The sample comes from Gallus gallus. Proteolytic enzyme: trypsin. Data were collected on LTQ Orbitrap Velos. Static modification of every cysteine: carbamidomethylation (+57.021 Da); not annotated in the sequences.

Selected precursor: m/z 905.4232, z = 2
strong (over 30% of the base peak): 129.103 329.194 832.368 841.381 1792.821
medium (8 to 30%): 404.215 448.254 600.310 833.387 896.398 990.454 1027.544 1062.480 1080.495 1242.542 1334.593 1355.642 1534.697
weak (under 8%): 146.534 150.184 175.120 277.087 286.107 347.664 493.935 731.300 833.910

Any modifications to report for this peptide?
No modification to report.

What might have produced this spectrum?
KYYLHDDREGEGAEK (99%)

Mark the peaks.
841.38 is y14++ | 832.37 is b14++ | 129.10 is y1-H2O+ | 404.22 is y4+ | 990.45 is y9+ | 1534.70 is b13+ | 1242.54 is y11+ | 1355.64 is y12+